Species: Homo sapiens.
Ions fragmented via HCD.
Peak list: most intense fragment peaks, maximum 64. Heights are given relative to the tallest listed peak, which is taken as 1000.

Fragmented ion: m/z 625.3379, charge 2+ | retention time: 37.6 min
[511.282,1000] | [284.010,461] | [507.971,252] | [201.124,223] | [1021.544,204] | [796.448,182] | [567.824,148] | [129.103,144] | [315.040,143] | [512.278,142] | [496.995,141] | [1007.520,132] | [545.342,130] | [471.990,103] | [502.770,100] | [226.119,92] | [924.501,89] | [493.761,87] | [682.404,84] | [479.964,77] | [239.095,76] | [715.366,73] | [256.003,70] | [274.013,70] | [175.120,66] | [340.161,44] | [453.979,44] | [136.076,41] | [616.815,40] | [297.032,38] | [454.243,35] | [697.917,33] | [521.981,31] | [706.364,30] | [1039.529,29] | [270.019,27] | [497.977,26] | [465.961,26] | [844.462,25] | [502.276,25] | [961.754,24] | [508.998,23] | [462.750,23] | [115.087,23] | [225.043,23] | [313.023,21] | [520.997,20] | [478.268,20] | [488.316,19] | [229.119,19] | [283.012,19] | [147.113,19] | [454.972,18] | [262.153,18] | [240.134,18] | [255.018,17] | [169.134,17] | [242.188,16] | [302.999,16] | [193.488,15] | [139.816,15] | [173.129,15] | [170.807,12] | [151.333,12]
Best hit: DLPQNHGLLSR [0.99]
Modified residues: none | Elemental formula: C53H88N18O17 | From protein: Interferon omega-1 (IFNW1, P05000) | Protein positions: 25-35 | Protein's organism: Homo sapiens | Measured neutral mass: 1248.661 Da | Order not shown by the fragments: none
What each peak is:
ion	m/z
y1	175.12
a2	201.12
internal PQ	226.12
b2	229.12
y2	262.15
internal PQN	340.16
y8-NH3^2	454.24
y8^2	462.75
y4	488.32
y9-H2O^2	502.28
y9-NH3^2	502.77
y9^2	511.28
y5	545.34
y10^2	567.82
precursor-NH3^2	616.82
y6	682.40
y7	796.45
y8	924.50
y9	1021.54